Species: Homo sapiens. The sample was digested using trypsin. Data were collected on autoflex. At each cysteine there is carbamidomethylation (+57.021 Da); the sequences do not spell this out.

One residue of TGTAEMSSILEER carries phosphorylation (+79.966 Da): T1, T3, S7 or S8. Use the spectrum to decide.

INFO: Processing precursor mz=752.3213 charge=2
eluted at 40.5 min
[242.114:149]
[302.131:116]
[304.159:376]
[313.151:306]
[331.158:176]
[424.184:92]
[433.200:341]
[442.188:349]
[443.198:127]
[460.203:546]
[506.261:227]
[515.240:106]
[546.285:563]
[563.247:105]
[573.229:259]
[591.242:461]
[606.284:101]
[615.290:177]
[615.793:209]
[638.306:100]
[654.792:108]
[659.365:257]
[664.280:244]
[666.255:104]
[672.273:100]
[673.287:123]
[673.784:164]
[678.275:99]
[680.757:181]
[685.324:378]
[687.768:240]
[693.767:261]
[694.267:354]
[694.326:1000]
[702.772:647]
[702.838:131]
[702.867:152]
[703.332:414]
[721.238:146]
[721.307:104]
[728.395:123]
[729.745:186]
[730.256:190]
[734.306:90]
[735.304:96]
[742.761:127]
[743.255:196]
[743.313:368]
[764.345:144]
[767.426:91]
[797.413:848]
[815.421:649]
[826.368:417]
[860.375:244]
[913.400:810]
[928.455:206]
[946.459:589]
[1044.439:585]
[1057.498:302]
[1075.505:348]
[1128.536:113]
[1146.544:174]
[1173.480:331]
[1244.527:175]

The site is S8, that is, TGTAEMSS[Phospho]ILEER. Evidence: b_7 at 678.275 and y_6 at 826.368. Fits S8. Does not fit S7. For b_5 at 460.203, y_7 at 913.400 and y_8 at 1044.439, S8 gives a match and placement on T3 gives none. Evidence: b_5 at 460.203, y_7 at 913.400 and y_8 at 1044.439. Fits S8. Does not fit T1.

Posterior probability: 99%
Explained peaks: y_2 +ER at 304.159, y_3 +E at 433.200, y_4 +L at 546.285, y_5 +I at 659.365, y_6 +S[Phospho] at 826.368, y_7 +S at 913.400, y_8 +M at 1044.439, y_9 +E at 1173.480, y_10 +A at 1244.527, y_11 2+ +T at 673.287, b_4 at 331.158, b_5 +E at 460.203, b_6 +M at 591.242, b_7 +S at 678.275, y_6-H3PO4 at 728.395, y_7-H3PO4 at 815.421, y_8-H3PO4 at 946.459, y_9-H3PO4 at 1075.505, y_10-H3PO4 at 1146.544, y_11-H2O 2+ at 664.280, b_3-H2O at 242.114, b_4-H2O at 313.151, b_5-H2O at 442.188, b_6-H2O at 573.229, b_9-H3PO4 at 860.375, a_6 at 563.247, precursor-H3PO4 2+ at 703.332, precursor-H2O 2+ at 743.313, internal TAE at 302.131, y_11 2+ isotope at 673.784